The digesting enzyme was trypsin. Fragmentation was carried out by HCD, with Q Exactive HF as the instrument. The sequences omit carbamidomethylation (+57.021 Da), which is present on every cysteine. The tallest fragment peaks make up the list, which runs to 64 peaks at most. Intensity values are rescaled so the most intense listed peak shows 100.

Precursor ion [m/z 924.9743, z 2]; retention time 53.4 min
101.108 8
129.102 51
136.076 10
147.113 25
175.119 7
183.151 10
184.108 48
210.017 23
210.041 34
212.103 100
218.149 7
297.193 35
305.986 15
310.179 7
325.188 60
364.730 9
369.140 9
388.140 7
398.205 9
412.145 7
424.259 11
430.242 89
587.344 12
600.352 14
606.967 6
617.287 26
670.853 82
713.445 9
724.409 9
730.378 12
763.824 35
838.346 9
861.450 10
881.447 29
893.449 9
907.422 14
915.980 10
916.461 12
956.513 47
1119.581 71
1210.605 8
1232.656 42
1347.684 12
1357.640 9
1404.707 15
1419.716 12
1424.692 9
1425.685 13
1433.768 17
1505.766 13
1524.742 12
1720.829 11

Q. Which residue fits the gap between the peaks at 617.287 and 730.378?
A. The observed gap, 113.091, agrees with the residue mass of leucine or isoleucine (L/I), 113.084.

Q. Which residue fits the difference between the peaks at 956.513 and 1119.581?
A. The gap is 163.068, which matches tyrosine (Y), residue mass 163.063.

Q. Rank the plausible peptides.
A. KTNTGDIYGGELGIPASR
How sure: almost certain, 99%

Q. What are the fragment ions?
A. [(175.12, "y1"), (430.24, "y4"), (600.35, "y6"), (956.51, "y10"), (1119.58, "y11"), (1232.66, "y12"), (1347.68, "y13"), (1404.71, "y14"), (1505.77, "y15"), (1720.83, "y17"), (617.29, "b6"), (730.38, "b7"), (893.45, "b8"), (1419.72, "b14"), (101.11, "a1"), (915.98, "p-H2O++"), (916.46, "p-NH3++"), (136.08, "immonium Y")]